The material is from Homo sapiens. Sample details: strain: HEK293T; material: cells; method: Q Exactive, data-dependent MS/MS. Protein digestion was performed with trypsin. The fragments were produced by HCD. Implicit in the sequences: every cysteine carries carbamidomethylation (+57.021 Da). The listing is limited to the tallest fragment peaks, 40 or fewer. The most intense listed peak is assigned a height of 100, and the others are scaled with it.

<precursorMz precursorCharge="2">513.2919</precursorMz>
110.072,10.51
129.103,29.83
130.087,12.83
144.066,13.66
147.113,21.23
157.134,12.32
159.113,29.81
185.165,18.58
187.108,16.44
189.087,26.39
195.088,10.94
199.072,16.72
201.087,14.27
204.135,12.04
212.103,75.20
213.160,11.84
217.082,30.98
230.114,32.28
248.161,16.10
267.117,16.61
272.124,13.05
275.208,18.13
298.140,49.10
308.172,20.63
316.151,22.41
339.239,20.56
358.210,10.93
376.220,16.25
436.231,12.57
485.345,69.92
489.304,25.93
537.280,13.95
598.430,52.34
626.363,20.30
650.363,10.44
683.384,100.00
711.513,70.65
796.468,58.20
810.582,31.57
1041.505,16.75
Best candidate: [Carbamyl]-SVIGHLQTK
Chance of being right: 99%
Mods: carbamylation on the N-terminus; Elemental formula: C44H76N14O14; Calculated monoisotopic mass: 1024.5665 Da; Explained intensity: 45%; Bonds covered: 7 of 8; Protein match: Isocitrate dehydrogenase [NAD] subunit beta, mitochondrial (IDH3B, O43837); Protein positions: 375-383; Neutral mass: 1024.569 Da
Annotated peaks: [(683.384, "y6"), (212.103, "b2-18"), (796.468, "y7"), (230.114, "b2"), (129.103, "y1-18"), (489.304, "y4"), (147.113, "y1"), (308.172, "IGH internal"), (626.363, "y5"), (376.220, "y3"), (248.161, "y2"), (537.280, "b5"), (130.087, "y1-17"), (436.231, "GHLQ internal"), (358.210, "y3-18"), (110.072, "imm(H)"), (650.363, "b6")]